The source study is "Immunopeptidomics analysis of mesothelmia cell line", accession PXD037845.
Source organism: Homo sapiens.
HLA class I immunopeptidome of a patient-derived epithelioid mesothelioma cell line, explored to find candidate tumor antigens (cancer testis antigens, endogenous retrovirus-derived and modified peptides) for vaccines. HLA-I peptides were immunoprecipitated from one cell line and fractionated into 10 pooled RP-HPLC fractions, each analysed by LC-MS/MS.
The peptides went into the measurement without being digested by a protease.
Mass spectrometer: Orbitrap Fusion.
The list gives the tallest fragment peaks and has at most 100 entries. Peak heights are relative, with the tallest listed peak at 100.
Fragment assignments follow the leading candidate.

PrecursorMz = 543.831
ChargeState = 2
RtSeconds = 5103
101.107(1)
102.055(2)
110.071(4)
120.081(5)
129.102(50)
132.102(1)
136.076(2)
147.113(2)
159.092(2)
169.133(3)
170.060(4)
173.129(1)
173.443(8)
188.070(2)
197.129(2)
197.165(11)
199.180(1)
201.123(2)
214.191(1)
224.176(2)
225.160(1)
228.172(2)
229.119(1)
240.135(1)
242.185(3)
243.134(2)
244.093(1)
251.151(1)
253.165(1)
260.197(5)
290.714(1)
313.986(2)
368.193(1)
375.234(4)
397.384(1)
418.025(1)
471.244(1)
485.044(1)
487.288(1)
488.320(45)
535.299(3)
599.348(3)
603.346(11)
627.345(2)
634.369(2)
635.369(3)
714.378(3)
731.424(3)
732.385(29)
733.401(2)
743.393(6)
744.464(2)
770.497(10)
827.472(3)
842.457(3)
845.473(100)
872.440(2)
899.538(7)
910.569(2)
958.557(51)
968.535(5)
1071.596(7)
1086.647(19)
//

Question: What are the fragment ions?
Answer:
101.107 → a1
102.055 → Imm-E
129.102 → y1-H2O
147.113 → y1
173.129 → int SL-CO
201.123 → int SL
214.191 → a2
224.176 → b2-H2O
225.160 → b2-NH3
242.185 → b2
243.134 → int LE
260.197 → y2
603.346 → y6
714.378 → y7-H2O
732.385 → y7
845.473 → y8
958.557 → y9
1086.647 → precursor

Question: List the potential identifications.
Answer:
  KLLEQAGSLK	99%

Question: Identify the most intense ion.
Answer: m/z 845.473 is labelled y8, which refers to the last 8 residues (LEQAGSLK), charge 1+.

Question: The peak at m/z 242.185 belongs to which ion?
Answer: m/z 242.185 = b2; the first 2 residues (KL), charge 1+.

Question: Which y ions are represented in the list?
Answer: y1, y2, y6, y7, y8 and y9.